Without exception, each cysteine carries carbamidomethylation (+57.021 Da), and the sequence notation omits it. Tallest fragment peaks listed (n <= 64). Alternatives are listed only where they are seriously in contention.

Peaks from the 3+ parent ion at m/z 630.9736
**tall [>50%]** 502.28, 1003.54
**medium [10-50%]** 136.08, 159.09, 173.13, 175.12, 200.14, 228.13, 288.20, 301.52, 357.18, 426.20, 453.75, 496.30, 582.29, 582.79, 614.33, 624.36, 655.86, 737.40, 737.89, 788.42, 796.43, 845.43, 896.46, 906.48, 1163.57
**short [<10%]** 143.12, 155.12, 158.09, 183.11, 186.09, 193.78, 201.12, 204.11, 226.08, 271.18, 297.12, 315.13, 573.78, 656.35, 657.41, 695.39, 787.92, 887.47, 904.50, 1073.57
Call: AGVENAWCPPNAQHALR
Estimated confidence: 99%
Close rivals: none
Mods: only the fixed ones
Calculated monoisotopic mass: 1889.8955 Da
Error: +1.8 ppm
From protein: NAD(P)/FAD-dependent oxidoreductase (OGH68_14210, A0ABY6I8F8)
Location: 319-335
Species: Streptomyces peucetius
Measured neutral mass: 1889.899 Da
Order not fixed by the main ion series: A1-V3, N5-W7, P10-N11, H14-A15
Identified fragments: 158.09 y1-NH3; 159.09 imm W; 175.12 y1; 186.09 int. NA; 200.14 a3; 228.13 b3; 271.18 y2-NH3; 288.20 y2; 297.12 int. ENA-H2O; 315.13 int. ENA; 357.18 b4; 453.75 y8^2; 496.30 y4; 502.28 y9^2; 573.78 y10-NH3^2; 582.29 y10^2; 582.79 y10^2 iso1; 624.36 y5; 695.39 y6; 906.48 y8; 1003.54 y9; 1163.57 y10

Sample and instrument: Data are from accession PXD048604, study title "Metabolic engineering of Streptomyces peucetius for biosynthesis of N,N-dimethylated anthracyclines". The sample was obtained from Streptomyces peucetius subsp. caesius. The digest was prepared with trypsin. For these measurements the instrument was Q Exactive HF and fragmentation was done by HCD.